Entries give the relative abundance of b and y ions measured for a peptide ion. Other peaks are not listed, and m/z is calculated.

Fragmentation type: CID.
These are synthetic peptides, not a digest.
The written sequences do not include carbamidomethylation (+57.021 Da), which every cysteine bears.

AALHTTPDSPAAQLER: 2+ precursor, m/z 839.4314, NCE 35
peak 393.2245 100 (b4)
peak 417.2456 30 (y3)
peak 494.2722 130 (b5)
peak 542.2751 10 (y10(2+))
peak 545.3042 20 (y4)
peak 567.2829 30 (b12(2+))
peak 595.3198 210 (b6)
peak 616.3413 20 (y5)
peak 711.8522 170 (y13(2+))
peak 768.3943 50 (y14(2+))
peak 784.4312 100 (y7)
peak 803.9128 20 (y15(2+))
peak 807.3995 170 (b8)
peak 871.4632 410 (y8)
peak 894.4316 30 (b9)
peak 986.4902 30 (y9)
peak 1062.5215 20 (b11)
peak 1083.5430 999 (y10)
peak 1133.5586 20 (b12)
peak 1184.5906 360 (y11)
peak 1261.6172 20 (b13)
peak 1285.6383 310 (y12)
peak 1422.6971 20 (y13)
peak 1503.7438 30 (b15)

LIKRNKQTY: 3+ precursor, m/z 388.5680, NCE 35
peak 182.0812 120 (y1)
peak 227.1754 70 (b2)
peak 283.1288 50 (y2)
peak 313.2108 10 (b5(2+))
peak 355.2704 10 (b3)
peak 377.2583 150 (b6(2+))
peak 405.2169 40 (y6(2+))
peak 411.1874 20 (y3)
peak 441.2876 110 (b7(2+))
peak 469.2643 999 (y7(2+))
peak 491.8115 390 (b8(2+))
peak 511.3715 10 (b4)
peak 525.8063 629 (y8(2+))

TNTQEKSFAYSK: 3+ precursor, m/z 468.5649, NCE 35
peak 199.1077 40 (y3(2+))
peak 216.0979 140 (b2)
peak 234.1448 50 (y2)
peak 308.1605 20 (y5(2+))
peak 317.1456 20 (b3)
peak 351.6745 40 (b6(2+))
peak 397.2082 70 (y3)
peak 415.7240 40 (y7(2+))
peak 445.2041 40 (b4)
peak 468.2453 20 (y4)
peak 480.2453 40 (y8(2+))
peak 544.2745 80 (y9(2+))
peak 574.2467 20 (b5)
peak 585.7749 240 (b10(2+))
peak 594.7984 999 (y10(2+))
peak 615.3137 60 (y5)
peak 629.2910 20 (b11(2+))
peak 651.8199 180 (y11(2+))
peak 702.3417 80 (b6)